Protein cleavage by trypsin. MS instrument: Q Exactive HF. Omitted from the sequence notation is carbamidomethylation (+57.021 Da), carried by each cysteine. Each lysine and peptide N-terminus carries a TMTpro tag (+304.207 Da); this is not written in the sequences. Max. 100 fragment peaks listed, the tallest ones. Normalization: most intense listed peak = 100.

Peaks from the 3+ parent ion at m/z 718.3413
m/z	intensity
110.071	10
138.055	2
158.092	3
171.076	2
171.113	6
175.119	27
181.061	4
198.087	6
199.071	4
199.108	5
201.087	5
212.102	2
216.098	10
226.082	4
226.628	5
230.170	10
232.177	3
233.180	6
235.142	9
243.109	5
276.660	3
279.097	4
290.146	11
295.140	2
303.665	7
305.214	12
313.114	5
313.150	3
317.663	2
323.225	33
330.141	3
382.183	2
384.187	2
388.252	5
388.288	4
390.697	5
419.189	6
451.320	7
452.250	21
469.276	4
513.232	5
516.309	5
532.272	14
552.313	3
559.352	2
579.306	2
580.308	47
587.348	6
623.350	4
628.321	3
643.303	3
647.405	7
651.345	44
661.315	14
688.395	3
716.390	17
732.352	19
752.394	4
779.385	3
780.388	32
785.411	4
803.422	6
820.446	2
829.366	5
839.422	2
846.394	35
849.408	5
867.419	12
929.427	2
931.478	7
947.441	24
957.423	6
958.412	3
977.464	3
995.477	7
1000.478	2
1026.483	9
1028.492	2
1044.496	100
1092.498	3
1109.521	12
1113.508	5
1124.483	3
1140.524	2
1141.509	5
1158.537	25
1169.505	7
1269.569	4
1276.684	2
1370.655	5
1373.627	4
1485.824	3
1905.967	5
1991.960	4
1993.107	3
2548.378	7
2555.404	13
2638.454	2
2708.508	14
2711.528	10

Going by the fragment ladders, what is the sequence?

Converting the precursor at m/z 718.3413 (3+) to neutral mass gives 2152.002 Da.

The y ladder begins at 19.018 (water plus a proton) and is read from the C-terminus:
y1 175.119: +156.101 = R
y2 290.146: +115.027 = D
y3 419.189: +129.043 = E
y4 532.272: +113.083 = L/I
y5 661.315: +129.043 = E
y6 732.352: +71.037 = A
y7 846.394: +114.042 = N
y8 947.441: +101.047 = T
y9 1044.496: +97.055 = P
y10 1158.537: +114.041 = N
y12 1373.627: +215.090 = a gap that may be N + T, or Q + S (this step gives no order)
Gap from the last y ion to MH+: 779.38 = a stretch that the mass alone does not identify

b series, read from the N-terminus, starting from a proton (1.007):
b1 452.250: +451.243 = M(+15.99) with the terminal +304.21
b2 580.308: +128.058 = Q
b3 651.345: +71.037 = A
b4 780.388: +129.043 = E
b5 867.419: +87.031 = S
b6 995.477: +128.058 = Q
b7 1109.521: +114.044 = N

It matches M[Oxidation]QAESQNPTNAELEDR, which is 2152.003 Da by calculation. Caveat: nothing in these steps tells L from I.

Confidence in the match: confident
Peak labels: y(1) 175.119 | y(2) 290.146 | y(3) 419.189 | y(4) 532.272 | y(5) 661.315 | y(6) 732.352 | y(7) 846.394 | y(8) 947.441 | y(9) 1044.496 | y(10) 1158.537 | y(12) 1373.627 | b(1) 452.250 | b(2) 580.308 | b(3) 651.345 | b(4) 780.388 | b(5) 867.419 | b(6) 995.477 | b(7) 1109.521 | y(1)-NH3 158.092 | y(5)-H2O 643.303 | y(7)-NH3 829.366 | y(8)-H2O 929.427 | y(9)-H2O 1026.483 | y(10)-H2O 1140.524 | y(10)-NH3 1141.509 | y(11)-NH3 1269.569 | b(2)-CH4SO 516.309 | b(3)-CH4SO 587.348 | b(4)-CH4SO 716.390 | b(5)-CH4SO 803.422 | b(5)-H2O 849.408 | b(6)-CH4SO 931.478 | b(6)-H2O 977.464 | b(7)-NH3 1092.498 | a(2) 552.313 | a(3) 623.350 | a(4) 752.394 | a(5) 839.422 | internal PT-CO 171.113 | internal SQ-H2O 198.087 | internal PT 199.108 | internal AE 201.087 | internal NP 212.102 | internal SQ 216.098 | internal QN 243.109 | internal NPT-H2O 295.140 | internal NPT 313.150 | internal SQN 330.141 | internal PTNA 384.187 | internal PTNAE 513.232 | whole tag 305.214